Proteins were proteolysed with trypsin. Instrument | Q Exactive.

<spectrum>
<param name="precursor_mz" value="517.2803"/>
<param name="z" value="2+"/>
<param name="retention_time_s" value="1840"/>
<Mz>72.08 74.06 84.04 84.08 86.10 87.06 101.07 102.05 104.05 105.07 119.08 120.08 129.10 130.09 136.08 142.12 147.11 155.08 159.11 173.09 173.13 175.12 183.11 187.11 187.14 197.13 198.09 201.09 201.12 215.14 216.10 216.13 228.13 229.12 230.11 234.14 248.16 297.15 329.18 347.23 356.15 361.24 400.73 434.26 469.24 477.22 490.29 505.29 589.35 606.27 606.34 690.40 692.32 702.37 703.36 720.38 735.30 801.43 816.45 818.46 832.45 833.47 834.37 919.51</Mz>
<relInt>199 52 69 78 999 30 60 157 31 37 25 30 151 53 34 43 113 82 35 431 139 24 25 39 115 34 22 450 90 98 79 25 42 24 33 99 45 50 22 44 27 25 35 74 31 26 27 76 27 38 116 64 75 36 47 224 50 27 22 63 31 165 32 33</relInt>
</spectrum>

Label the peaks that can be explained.
147.11 → y1
234.14 → y2
347.23 → y3
434.26 → y4
505.29 → y5
606.34 → y6
720.38 → y7
833.47 → y8
201.09 → b2
129.10 → y1-H2O
130.09 → y1-NH3
216.13 → y2-H2O
702.37 → y7-H2O
703.36 → y7-NH3
816.45 → y8-NH3
173.09 → a2
173.13 → SL-CO internal
183.11 → SL-H2O internal
198.09 → NT-H2O internal
201.12 → SL internal
216.10 → NT internal
228.13 → IN internal
329.18 → INT internal
74.06 → imm. T
84.04 → imm. E-H2O
84.08 → imm. K-NH3
86.10 → imm. L/I
87.06 → imm. N
102.05 → imm. E

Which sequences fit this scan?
{"AEINTASLSK": "near certain, 99%"}

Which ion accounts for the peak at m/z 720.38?
m/z 720.38 = y7; the last 7 residues (NTASLSK), charge 1+.

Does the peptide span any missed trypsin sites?
No site was missed.

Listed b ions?
b2.

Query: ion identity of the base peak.
m/z 86.10 is imm. L/I: the immonium ion of leucine or isoleucine.